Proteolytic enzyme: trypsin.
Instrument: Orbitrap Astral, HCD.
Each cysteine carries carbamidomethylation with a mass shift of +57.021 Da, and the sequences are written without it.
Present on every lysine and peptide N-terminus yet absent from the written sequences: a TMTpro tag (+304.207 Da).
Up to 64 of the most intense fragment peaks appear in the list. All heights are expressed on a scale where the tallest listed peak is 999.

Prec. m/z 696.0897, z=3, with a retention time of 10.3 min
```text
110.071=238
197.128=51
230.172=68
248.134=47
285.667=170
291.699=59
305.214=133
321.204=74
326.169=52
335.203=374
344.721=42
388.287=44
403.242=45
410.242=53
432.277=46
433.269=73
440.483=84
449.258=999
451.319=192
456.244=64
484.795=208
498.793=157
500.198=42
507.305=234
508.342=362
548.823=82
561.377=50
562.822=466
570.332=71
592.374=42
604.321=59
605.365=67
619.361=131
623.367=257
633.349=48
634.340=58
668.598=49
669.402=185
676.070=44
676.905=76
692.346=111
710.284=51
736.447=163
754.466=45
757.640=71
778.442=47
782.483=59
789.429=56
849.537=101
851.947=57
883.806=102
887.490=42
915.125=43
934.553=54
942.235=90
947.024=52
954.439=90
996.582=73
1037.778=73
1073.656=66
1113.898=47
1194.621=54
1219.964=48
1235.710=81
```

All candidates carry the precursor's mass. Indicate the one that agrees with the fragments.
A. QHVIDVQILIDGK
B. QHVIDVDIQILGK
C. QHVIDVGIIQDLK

Best fit: A

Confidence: 99%
Peak identities: 110.071 H immonium, 285.667 b2++, 305.214 tag ion, 335.203 b3++, 433.269 b1, 449.258 b5++, 451.319 y1, 456.244 int(IDVQ), 498.793 b6++, 508.342 y2, 562.822 b7++, 570.332 b2, 605.365 y3-H2O, 619.361 b8++, 623.367 y3, 669.402 b3, 736.447 y4, 782.483 b4, 849.537 y5, 996.582 b6, 1073.656 y7-NH3